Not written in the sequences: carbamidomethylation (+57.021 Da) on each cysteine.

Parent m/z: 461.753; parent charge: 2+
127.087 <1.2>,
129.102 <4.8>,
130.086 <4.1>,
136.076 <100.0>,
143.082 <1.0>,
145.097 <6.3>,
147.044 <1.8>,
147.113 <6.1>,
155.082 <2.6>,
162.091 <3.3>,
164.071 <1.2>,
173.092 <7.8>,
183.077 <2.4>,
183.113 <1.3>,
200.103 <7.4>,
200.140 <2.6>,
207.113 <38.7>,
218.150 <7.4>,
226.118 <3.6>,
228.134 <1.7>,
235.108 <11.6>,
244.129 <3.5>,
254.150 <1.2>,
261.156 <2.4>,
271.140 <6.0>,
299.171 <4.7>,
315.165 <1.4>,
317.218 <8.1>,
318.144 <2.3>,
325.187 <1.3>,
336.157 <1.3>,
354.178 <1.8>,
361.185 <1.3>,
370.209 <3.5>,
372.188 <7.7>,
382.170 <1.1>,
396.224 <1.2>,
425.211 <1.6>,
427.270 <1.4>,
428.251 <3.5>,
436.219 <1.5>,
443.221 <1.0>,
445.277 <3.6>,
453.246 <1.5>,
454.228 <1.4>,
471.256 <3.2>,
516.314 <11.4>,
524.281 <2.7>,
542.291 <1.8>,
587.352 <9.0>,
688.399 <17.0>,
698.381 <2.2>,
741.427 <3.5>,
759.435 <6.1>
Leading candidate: YATAAQVAK
Probability correct: 99%
PTMs: none; Monoisotopic mass: 921.4920 Da; Bonds covered: 8 of 8; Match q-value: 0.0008
Ions assigned: {"129.102": "y1-H2O", "130.086": "y1-NH3", "136.076": "imm. Y", "143.082": "internal AA", "145.097": "internal AT-CO", "147.113": "y1", "155.082": "internal AT-H2O", "173.092": "internal AT", "200.103": "internal AQ", "200.140": "y2-H2O", "207.113": "a2", "218.150": "y2", "226.118": "internal ATA-H2O", "228.134": "internal QV", "235.108": "b2", "244.129": "internal ATA", "271.140": "internal AAQ", "299.171": "internal AQV", "315.165": "internal ATAA", "317.218": "y3", "318.144": "b3-H2O", "336.157": "b3", "370.209": "internal AAQV", "372.188": "internal TAAQ", "428.251": "y4-NH3", "445.277": "y4", "516.314": "y5", "587.352": "y6", "688.399": "y7", "741.427": "y8-H2O", "759.435": "y8"}

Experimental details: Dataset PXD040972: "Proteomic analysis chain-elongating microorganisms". Conditions of this sample: organism: Clostridium kluyveri-dominated enrichment culture; material: cell pellet; medium: mineral medium. Proteolysis was carried out with trypsin. Instrument: Q Exactive (fragmentation by HCD).